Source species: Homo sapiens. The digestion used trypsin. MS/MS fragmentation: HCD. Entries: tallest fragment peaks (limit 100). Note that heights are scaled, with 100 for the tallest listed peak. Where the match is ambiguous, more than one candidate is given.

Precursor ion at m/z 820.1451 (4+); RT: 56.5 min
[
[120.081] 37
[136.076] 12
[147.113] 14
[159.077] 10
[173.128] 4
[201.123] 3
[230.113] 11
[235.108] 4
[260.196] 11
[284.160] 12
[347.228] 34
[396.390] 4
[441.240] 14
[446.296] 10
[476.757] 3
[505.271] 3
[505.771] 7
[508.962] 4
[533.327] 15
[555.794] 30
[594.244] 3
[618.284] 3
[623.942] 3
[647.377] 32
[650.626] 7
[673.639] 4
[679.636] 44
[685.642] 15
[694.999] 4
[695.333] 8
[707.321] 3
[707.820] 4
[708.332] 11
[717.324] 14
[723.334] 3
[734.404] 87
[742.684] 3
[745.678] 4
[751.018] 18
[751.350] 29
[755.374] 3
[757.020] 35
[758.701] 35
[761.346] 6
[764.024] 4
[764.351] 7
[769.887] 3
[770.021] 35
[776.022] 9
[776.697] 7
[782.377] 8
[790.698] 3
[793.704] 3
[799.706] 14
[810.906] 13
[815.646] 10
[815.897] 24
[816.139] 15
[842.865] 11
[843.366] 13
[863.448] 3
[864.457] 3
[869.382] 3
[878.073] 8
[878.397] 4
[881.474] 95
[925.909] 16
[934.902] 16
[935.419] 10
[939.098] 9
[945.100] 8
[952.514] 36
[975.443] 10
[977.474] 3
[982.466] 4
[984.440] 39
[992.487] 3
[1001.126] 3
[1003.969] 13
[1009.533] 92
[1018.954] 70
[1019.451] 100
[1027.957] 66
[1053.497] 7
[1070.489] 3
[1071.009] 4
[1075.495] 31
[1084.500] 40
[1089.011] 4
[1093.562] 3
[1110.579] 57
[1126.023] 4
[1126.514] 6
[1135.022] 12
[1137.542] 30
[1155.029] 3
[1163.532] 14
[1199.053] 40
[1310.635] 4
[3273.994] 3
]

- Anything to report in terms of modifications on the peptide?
  No modification to report.

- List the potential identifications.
  ADYPQSHVSSDTASHTPSVSITGAFSNSVSLK, probability 0.98

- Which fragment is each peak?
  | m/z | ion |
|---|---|
| 120.081 | imm(F) |
| 136.076 | imm(Y) |
| 147.113 | y1 |
| 159.077 | a2 |
| 173.128 | int(SI-CO) |
| 201.123 | int(SI) |
| 230.113 | int(TGA) |
| 235.108 | int(FS) |
| 260.196 | y2 |
| 284.160 | int(PSV) |
| 347.228 | y3 |
| 441.240 | y8++ |
| 446.296 | y4 |
| 476.757 | y9++ |
| 505.271 | y10++ |
| 533.327 | y5 |
| 555.794 | y11++ |
| 594.244 | b11++ |
| 647.377 | y6 |
| 685.642 | b20+++ |
| 723.334 | b21+++ |
| 734.404 | y7 |
| 757.020 | b22+++ |
| 776.022 | b23+++ |
| 799.706 | b24+++ |
| 815.646 | precursor-H2O++++ |
| 815.897 | precursor-NH3++++ |
| 842.865 | b16++ |
| 843.366 | b16++ isotope |
| 864.457 | y8-NH3 |
| 881.474 | y8 |
| 925.909 | b18-H2O++ |
| 934.902 | b18++ |
| 952.514 | y9 |
| 975.443 | b19-H2O++ |
| 984.440 | b19++ |
| 1009.533 | y10 |
| 1018.954 | b20-H2O++ |
| 1019.451 | b20-NH3++ |
| 1027.957 | b20++ |
| 1075.495 | b21-H2O++ |
| 1084.500 | b21++ |
| 1093.562 | y11-NH3 |
| 1110.579 | y11 |
| 1126.023 | b22-H2O++ |
| 1126.514 | b22-NH3++ |
| 1135.022 | b22++ |
| 1155.029 | b23-NH3++ |
| 1163.532 | b23++ |
| 1199.053 | b24++ |

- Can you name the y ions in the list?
  y1, y2, y3, y4, y5, y6, y7, y8, y9, y10 and y11.

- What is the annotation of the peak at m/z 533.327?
  m/z 533.327 is assigned as y5, that is, the last 5 residues (SVSLK), charge 1+.

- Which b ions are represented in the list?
  b11, b16, b18, b19, b20, b21, b22, b23 and b24.

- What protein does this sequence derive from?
  Uncharacterized protein C19orf44 (C19orf44, Q9H6X5), residues 296 to 327.